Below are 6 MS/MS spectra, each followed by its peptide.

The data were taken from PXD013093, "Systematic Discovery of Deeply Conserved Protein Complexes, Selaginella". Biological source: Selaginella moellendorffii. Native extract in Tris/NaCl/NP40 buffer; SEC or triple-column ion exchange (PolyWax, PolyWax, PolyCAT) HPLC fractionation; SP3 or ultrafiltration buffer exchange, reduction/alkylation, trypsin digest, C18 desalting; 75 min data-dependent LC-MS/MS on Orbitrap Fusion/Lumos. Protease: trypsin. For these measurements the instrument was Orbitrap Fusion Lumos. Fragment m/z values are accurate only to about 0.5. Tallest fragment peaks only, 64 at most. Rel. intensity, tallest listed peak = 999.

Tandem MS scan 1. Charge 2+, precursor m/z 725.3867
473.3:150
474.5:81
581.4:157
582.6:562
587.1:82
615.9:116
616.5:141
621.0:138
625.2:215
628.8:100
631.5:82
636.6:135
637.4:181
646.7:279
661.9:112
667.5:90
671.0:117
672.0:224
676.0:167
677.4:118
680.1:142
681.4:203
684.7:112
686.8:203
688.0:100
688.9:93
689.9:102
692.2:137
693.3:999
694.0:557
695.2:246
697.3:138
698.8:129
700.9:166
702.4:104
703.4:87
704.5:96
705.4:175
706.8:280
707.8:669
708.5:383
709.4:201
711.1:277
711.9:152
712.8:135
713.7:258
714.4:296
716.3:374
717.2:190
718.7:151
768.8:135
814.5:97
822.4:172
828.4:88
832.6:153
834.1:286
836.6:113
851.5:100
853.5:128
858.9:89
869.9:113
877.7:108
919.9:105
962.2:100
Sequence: SATSSM(ox)TSVPKPLK (0.90)
Peak identities: 581.4 -> b(6), 582.6 -> y(5), 716.3 -> p-18^2

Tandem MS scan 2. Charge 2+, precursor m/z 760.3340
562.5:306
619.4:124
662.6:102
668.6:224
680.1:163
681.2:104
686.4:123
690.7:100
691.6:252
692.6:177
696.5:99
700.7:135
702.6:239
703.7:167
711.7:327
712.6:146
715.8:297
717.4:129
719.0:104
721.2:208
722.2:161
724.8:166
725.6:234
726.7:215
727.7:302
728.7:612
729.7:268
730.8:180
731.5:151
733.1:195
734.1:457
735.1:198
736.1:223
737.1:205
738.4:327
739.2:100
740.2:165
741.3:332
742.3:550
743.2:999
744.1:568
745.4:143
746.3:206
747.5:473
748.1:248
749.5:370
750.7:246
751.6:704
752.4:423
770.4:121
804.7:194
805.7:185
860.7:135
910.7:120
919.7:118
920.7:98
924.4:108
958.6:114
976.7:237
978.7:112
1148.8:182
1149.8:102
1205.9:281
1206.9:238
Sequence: ANEGGDGDLENTTAR (0.90)
Peak identities: 562.5 -> y(5), 691.6 -> y(6), 751.6 -> p-18^2, 804.7 -> y(7), 919.7 -> y(8), 958.6 -> b(10), 976.7 -> y(9), 1148.8 -> y(11), 1149.8 -> y(11) isotope

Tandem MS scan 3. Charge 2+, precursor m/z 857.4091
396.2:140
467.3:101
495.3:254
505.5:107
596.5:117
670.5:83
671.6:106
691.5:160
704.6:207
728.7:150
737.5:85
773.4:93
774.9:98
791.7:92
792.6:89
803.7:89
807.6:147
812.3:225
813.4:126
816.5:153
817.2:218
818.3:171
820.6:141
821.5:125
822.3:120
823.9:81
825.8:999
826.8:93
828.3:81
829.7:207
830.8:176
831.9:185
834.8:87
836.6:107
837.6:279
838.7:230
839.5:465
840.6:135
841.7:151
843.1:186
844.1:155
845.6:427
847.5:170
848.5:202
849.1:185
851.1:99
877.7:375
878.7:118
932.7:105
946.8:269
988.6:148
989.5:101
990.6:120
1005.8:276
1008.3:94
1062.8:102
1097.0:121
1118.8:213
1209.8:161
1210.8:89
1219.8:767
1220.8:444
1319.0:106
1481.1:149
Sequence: (pyro)-QM(ox)HVTLQGSVEAAESK (0.99)
Peak identities: 396.2 -> b(3), 467.3 -> a(4), 495.3 -> b(4), 505.5 -> y(5), 596.5 -> b(5), 691.5 -> b(6)-18, 728.7 -> y(14)^2, 820.6 -> y(8) or b(7)-17, 837.6 -> b(7), 848.5 -> p-18^2, 877.7 -> y(9), 878.7 -> y(9) isotope, 988.6 -> y(10)-17, 989.5 -> y(10)-17 isotope, 1005.8 -> y(10), 1062.8 -> b(10)-18, 1118.8 -> y(11), 1209.8 -> b(11), 1210.8 -> b(11) isotope, 1219.8 -> y(12), 1220.8 -> y(12) isotope, 1319.0 -> y(13)

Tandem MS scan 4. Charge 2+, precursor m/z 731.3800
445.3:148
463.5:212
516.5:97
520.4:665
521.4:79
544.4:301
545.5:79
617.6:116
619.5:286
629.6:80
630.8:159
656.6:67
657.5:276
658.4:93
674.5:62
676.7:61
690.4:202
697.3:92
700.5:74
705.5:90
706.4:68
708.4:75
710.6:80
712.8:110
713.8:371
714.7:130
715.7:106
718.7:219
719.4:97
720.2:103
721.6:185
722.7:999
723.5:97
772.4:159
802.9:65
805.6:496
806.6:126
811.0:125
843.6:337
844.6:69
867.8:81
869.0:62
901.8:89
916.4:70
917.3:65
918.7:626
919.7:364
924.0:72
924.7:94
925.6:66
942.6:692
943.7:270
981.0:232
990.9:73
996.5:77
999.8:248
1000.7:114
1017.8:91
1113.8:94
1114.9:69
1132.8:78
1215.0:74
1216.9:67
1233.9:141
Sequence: DITDVLDAVGNTTK (0.90)
Peak identities: 445.3 -> b(4), 463.5 -> y(4), 516.5 -> a(5), 520.4 -> y(5), 521.4 -> y(5) isotope, 544.4 -> b(5), 545.5 -> b(5) isotope, 617.6 -> y(12)^2, 619.5 -> y(6), 629.6 -> a(6), 657.5 -> b(6), 658.4 -> b(6) isotope, 690.4 -> y(7), 722.7 -> p-18^2, 772.4 -> b(7), 805.6 -> y(8), 806.6 -> y(8) isotope, 843.6 -> b(8), 844.6 -> b(8) isotope, 918.7 -> y(9), 919.7 -> y(9) isotope, 924.7 -> b(9)-18, 925.6 -> b(9)-18 isotope, 942.6 -> b(9), 943.7 -> b(9) isotope, 999.8 -> b(10), 1000.7 -> b(10) isotope, 1017.8 -> y(10), 1113.8 -> b(11), 1132.8 -> y(11), 1215.0 -> b(12), 1216.9 -> y(12)-17, 1233.9 -> y(12)

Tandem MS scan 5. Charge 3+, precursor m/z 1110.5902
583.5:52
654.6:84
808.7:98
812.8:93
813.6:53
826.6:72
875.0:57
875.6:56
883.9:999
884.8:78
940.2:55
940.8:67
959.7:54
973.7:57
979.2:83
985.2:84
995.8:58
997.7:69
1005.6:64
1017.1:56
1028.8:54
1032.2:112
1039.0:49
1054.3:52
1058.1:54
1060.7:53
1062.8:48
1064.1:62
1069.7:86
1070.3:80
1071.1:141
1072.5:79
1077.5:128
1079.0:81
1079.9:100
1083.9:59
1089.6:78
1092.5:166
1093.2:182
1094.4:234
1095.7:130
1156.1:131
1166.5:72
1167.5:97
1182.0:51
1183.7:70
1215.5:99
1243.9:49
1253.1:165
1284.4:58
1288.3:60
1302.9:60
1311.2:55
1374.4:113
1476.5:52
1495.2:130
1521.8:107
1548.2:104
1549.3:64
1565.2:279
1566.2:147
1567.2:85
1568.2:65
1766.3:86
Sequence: IVSAVLGSVGNLPGSNVPM(ox)GPADLQQGTPLTAPR (0.90)
Peak identities: 583.5 -> b(6), 654.6 -> y(6), 808.7 -> b(9)-18, 812.8 -> y(8), 883.9 -> b(10) or y(17)^2, 940.8 -> y(9), 997.7 -> b(11), 1167.5 -> y(23)^2, 1182.0 -> y(11), 1215.5 -> y(24)-18^2, 1243.9 -> y(25)-18^2, 1253.1 -> y(25)^2, 1374.4 -> y(28)^2, 1565.2 -> b(17), 1566.2 -> b(17) isotope, 1766.3 -> y(17)

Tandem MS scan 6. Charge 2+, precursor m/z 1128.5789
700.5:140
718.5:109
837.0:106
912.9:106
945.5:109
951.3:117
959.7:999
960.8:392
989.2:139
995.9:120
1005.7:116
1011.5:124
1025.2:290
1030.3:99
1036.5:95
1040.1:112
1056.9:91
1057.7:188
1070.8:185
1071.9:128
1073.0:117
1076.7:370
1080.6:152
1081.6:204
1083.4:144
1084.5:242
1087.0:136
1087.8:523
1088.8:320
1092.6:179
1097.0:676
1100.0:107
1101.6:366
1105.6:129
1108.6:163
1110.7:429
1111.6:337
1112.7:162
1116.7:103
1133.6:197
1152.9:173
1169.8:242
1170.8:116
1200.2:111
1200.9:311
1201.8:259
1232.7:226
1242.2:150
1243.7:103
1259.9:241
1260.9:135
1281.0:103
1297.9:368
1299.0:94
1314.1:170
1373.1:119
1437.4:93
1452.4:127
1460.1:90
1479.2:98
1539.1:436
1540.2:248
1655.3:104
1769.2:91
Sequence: TM(ox)VQQNPQLLQPM(ox)LQELGR (0.90)
Peak identities: 700.5 -> b(6)-18, 718.5 -> b(6), 959.7 -> y(8), 960.8 -> y(8) isotope, 1056.9 -> b(9), 1070.8 -> y(9)-17, 1071.9 -> y(9)-17 isotope, 1087.8 -> y(9), 1088.8 -> y(9) isotope, 1169.8 -> b(10), 1170.8 -> b(10) isotope, 1200.9 -> y(10), 1201.8 -> y(10) isotope, 1297.9 -> b(11), 1299.0 -> b(11) isotope, 1539.1 -> y(13), 1540.2 -> y(13) isotope